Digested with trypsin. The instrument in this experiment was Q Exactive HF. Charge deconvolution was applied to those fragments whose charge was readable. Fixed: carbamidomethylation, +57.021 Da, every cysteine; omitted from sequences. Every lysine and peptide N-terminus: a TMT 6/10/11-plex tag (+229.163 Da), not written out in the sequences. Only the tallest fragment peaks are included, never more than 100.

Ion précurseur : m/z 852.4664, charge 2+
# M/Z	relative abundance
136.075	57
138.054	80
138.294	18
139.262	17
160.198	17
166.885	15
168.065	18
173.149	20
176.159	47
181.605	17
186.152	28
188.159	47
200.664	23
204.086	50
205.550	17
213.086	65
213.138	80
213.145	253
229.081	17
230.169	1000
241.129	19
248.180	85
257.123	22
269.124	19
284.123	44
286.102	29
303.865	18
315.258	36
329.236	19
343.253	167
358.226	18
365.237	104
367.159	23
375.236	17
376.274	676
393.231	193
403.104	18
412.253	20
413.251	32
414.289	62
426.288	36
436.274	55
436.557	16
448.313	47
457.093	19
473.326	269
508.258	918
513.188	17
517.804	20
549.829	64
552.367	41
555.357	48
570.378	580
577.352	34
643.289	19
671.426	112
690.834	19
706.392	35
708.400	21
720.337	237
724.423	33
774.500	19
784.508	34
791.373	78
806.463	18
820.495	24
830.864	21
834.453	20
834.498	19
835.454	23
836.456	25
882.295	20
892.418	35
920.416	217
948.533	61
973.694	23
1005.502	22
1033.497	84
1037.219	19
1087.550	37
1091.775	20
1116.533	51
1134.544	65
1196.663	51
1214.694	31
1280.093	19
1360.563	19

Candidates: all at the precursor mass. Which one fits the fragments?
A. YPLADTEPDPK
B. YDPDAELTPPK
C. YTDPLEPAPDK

B = YDPDAELTPPK. The number of matched b and y ions is 3 for A, 13 for B and 2 for C.

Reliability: 99%
Peak labels: 136.08: immonium Y; 213.09: DP internal; 230.17: tag ion; 284.12: PDA internal; 365.24: a1; 376.27: y1; 393.23: b1; 473.33: y2; 508.26: b2; 552.37: y3-H2O; 570.38: y3; 671.43: y4; 720.34: b4; 784.51: y5; 791.37: b5; 892.42: a6; 920.42: b6; 1005.50: a7; 1033.50: b7; 1116.53: b8-H2O; 1134.54: b8; 1196.66: y9